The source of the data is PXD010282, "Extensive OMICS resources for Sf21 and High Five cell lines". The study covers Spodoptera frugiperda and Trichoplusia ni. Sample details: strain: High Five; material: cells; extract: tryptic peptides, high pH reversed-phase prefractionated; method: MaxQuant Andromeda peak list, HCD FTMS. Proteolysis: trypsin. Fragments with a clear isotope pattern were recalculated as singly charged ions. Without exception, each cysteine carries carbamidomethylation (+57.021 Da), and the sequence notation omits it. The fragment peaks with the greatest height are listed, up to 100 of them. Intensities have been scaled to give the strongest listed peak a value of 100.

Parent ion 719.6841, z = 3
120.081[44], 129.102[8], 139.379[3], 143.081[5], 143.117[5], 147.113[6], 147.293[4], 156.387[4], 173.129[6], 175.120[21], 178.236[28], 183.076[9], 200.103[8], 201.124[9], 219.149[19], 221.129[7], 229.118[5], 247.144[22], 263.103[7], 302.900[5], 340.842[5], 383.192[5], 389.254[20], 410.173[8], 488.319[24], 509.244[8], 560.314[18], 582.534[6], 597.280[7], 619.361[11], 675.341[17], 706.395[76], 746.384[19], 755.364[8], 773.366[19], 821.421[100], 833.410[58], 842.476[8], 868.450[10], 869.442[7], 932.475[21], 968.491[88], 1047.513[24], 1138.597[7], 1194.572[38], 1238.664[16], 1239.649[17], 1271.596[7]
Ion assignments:
* 120.081 = F immonium
* 175.120 = y1
* 201.124 = a2
* 229.118 = b2
* 263.103 = internal FD
* 389.254 = y3
* 488.319 = y4
* 619.361 = y5
* 706.395 = y6
* 755.364 = b7-H2O
* 773.366 = b7
* 821.421 = y7
* 868.450 = b8-H2O
* 968.491 = y8
* 1271.596 = y11
Leading candidate: EVKEETGIDSTFDSMVTLR
How sure: confident
Elemental formula: C91H149N23O35S | Theoretical neutral mass: 2156.0307 Da | Share of listed intensity explained: 51% | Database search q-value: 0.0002 | Protein match: Nudix hydrolase 8-like (LOC113492174, A0A7E5VAM1) | Organism: Trichoplusia ni | Order not shown by the fragments: E1-V2, K3-G7, D9-T11, T17-L18